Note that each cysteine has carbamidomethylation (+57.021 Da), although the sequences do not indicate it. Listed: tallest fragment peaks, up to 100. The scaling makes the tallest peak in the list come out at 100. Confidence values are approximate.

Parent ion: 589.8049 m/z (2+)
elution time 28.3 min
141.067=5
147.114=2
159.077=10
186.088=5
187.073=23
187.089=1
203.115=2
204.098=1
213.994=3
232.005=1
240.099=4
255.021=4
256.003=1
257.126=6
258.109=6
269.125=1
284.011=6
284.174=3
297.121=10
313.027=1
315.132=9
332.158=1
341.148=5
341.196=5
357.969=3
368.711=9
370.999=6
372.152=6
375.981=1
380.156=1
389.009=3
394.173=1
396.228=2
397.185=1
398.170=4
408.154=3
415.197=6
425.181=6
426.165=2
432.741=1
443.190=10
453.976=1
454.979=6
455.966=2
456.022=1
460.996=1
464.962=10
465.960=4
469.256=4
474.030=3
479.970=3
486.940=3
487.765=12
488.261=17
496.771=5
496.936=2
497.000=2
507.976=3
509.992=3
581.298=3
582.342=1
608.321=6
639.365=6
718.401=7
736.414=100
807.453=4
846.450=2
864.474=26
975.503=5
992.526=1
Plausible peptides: {"GEQGAPGLQGHK": "99%"}
Formula: C49H79N17O17
Precursor mass error: +9.5 ppm
Source protein: Macrophage receptor MARCO (MARCO, Q9UEW3)
Position in protein: 148-159
Neutral mass: 1177.595 Da
Peak labels: y1 at 147.114; a2 at 159.077; int. QG at 186.088; b2 at 187.073; int. EQ-H2O at 240.099; int. QGA at 257.126; int. EQ at 258.109; y2 at 284.174; b3-H2O at 297.121; b3 at 315.132; y3 at 341.196; y7(2+) at 368.711; b4 at 372.152; int. PGLQ at 396.228; a5 at 415.197; b5-H2O at 425.181; b5-NH3 at 426.165; y9(2+) at 432.741; b5 at 443.190; y4 at 469.256; y10-NH3(2+) at 488.261; y10(2+) at 496.771; y5 at 582.342; y6 at 639.365; y7 at 736.414; y8 at 807.453; y9 at 864.474; y10-NH3 at 975.503; y10 at 992.526

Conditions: The sample was prepared from Homo sapiens. enzyme=trypsin. Fragmentation: HCD.